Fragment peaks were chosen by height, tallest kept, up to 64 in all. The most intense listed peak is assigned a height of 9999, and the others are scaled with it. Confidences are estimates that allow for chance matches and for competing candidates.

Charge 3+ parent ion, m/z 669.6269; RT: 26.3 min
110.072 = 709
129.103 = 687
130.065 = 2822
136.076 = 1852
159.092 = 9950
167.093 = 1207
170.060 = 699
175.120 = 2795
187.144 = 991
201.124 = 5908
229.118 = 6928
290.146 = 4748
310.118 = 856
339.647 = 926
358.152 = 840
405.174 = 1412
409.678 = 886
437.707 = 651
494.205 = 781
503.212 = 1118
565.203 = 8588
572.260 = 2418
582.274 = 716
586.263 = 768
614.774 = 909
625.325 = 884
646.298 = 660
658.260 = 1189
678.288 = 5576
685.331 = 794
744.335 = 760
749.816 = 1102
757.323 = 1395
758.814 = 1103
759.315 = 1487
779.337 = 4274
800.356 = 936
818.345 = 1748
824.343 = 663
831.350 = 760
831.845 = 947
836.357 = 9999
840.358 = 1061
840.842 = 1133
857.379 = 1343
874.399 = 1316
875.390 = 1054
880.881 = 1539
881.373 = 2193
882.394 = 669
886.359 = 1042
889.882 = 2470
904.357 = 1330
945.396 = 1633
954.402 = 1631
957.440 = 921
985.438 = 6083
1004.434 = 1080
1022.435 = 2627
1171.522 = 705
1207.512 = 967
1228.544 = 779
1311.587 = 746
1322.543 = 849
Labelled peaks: 175.120 -> y1 +R | 290.146 -> y2 +D | 405.174 -> y3 +D | 565.203 -> y4 +C(cam) | 678.288 -> y5 +I | 339.647 -> y5^2+ | 779.337 -> y6 +T | 836.357 -> y7 +G | 1022.435 -> y8 +W | 1207.512 -> y10 +GQ | 1322.543 -> y11 +D | 758.814 -> y12^2+ +H(cam) | 889.882 -> y14^2+ +VY | 954.402 -> y15^2+ +E | 229.118 -> b2 +VE | 685.331 -> b5 +VYH(cam) | 800.356 -> b6 +D | 857.379 -> b7 +G | 985.438 -> b8 +Q | 1171.522 -> b9 +W | 586.263 -> b9^2+ | 1228.544 -> b10 +G | 614.774 -> b10^2+ | 818.345 -> y7-H2O | 409.678 -> y7-H2O^2+ | 1004.434 -> y8-H2O | 503.212 -> y8-NH3^2+ | 749.816 -> y12-H2O^2+ | 880.881 -> y14-H2O^2+ | 881.373 -> y14-NH3^2+ | 945.396 -> y15-H2O^2+ | 1311.587 -> b11-H2O | 201.124 -> a2 | 957.440 -> a8 | 358.152 -> internal-YH(cam) | 110.072 -> Imm-H | 136.076 -> Imm-Y | 159.092 -> Imm-W | 759.315 -> y12^2+ isotope
Proposed sequence: VEVYH(cam)DGQWGTIC(cam)DDR
Certainty: probable
Modified residues: carbamidomethylation on H5 and carbamidomethylation on C13 | Formula: C85H123N25O30S | Error: +0.0 ppm | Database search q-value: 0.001

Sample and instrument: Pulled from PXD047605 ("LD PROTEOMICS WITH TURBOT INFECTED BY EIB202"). The sample originates from Scophthalmus maximus. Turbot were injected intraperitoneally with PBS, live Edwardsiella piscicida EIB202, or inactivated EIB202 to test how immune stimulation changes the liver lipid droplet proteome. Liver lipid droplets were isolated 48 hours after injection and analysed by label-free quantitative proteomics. The sample: material: liver lipid droplets; time: 48 hours post-injection; treatment: PBS injection (control). The peptides come from proteins digested with trypsin. MS/MS on Q Exactive HF, fragmentation by HCD.